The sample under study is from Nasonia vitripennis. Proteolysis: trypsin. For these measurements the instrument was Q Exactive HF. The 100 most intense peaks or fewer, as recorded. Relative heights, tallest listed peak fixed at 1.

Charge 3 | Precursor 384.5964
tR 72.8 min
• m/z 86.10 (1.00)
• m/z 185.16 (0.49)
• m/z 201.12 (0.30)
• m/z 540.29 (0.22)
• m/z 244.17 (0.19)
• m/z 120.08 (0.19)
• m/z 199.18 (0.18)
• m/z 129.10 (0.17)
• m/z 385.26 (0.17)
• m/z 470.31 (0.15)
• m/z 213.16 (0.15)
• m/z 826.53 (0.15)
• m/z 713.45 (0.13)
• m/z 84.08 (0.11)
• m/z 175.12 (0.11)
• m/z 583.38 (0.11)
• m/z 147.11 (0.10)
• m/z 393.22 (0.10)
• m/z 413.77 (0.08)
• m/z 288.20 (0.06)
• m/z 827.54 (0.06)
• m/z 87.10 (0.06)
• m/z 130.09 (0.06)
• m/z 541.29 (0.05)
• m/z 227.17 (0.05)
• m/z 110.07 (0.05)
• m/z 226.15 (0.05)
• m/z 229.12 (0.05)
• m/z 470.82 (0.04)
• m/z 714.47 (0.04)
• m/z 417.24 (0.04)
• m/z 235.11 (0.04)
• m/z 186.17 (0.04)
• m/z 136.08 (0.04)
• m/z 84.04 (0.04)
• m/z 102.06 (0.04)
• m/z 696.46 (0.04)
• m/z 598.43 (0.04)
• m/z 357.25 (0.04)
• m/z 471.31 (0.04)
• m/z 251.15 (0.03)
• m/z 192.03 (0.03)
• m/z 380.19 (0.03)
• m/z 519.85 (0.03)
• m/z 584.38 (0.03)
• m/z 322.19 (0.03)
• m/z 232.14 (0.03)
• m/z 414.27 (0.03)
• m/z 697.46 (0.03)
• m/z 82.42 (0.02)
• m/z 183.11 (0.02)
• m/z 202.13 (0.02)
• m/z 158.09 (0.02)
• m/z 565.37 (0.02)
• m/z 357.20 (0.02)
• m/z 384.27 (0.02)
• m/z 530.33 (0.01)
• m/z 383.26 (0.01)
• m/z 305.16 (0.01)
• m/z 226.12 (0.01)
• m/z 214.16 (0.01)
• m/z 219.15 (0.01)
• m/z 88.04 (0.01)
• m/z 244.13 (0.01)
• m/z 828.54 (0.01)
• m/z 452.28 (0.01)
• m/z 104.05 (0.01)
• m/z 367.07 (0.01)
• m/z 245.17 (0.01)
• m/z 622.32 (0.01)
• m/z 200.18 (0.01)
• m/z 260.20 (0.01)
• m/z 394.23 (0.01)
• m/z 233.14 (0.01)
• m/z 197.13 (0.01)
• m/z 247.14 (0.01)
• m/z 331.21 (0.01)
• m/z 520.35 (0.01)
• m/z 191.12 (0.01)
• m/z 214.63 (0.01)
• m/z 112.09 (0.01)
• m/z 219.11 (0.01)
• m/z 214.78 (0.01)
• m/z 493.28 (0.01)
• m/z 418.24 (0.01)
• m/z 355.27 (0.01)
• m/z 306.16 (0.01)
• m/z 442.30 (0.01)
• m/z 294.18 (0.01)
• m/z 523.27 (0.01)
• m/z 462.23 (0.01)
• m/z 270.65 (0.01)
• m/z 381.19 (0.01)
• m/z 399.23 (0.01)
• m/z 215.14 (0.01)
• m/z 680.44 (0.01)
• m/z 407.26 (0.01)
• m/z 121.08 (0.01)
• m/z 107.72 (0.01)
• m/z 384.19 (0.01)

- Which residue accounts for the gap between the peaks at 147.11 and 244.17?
  For a gap of 97.06, the match is proline (P), with residue mass 97.05.

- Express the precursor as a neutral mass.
  A neutral mass of 1150.767 Da follows from (m/z − 1.00728) × 3.

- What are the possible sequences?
  LVILDKLLPK
ID confidence: confident
Not ruled out: none in contention

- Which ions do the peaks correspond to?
  Imm-L/I 86.10, a(2)+ 185.16, internal-LD-CO 201.12, y(2)+ 244.17, internal-IL-CO 199.18, y(1)-H2O+ 129.10, b(2)+ 213.16, y(7)+ 826.53, y(6)+ 713.45, Imm-K-NH3 84.08, y(1)+ 147.11, y(7)++ 413.77, y(7)+ M+1 827.54, Imm-L/I M+1 87.10, y(1)-NH3+ 130.09, internal-IL 227.17, y(2)-H2O+ 226.15, internal-LD 229.12, a(2)+ M+1 186.17, y(5)+ 598.43, y(3)+ 357.25, y(9)++ 519.85, y(7)++ M+1 414.27, internal-LD-CO M+1 202.13, b(2)+ M+1 214.16, Imm-D 88.04, y(2)+ M+1 245.17, internal-IL-CO M+1 200.18, y(9)++ M+1 520.35, internal-KLL 355.27

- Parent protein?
  Chromatin-remodeling complex ATPase chain Iswi (A0A7M7T655), residues 451 to 460.